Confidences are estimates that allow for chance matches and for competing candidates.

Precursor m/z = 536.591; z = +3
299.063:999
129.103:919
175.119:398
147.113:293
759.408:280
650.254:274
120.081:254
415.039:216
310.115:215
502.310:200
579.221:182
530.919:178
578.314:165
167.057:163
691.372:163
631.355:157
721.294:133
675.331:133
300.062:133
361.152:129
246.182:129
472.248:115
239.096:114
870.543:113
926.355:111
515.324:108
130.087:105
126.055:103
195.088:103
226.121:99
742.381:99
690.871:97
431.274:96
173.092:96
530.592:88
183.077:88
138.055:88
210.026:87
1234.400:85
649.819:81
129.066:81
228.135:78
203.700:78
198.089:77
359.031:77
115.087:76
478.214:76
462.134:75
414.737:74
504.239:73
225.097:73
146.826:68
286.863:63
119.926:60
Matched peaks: 175.12 is y(1), 431.27 is y(3), 502.31 is y(4), 631.36 is y(5), 759.41 is y(6), 649.82 is y(12)²⁺, 195.09 is b(2), 310.12 is b(3), 579.22 is b(6), 650.25 is b(7), 721.29 is b(8), 361.15 is b(8)²⁺, 742.38 is y(6)-NH3, 530.59 is prec-H2O³⁺, 530.92 is prec-NH3³⁺
Hits:
  HGDPGDAAQQEAKQR (confident, 99%)
Mods: none
Molecular formula: C64H102N24O25
Calculated mass: 1606.7448 Da
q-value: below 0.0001
Precursor neutral mass: 1606.751 Da
Stretches of unproven order: H1-G2, P4-D6, K13-Q14

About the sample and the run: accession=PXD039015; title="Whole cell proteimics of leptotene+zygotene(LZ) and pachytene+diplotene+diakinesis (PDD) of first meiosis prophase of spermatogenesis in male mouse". Organism: Mus musculus. The peptides come from proteins digested with trypsin. The peptide ions were fragmented by HCD; the mass spectrometer was Q Exactive Plus.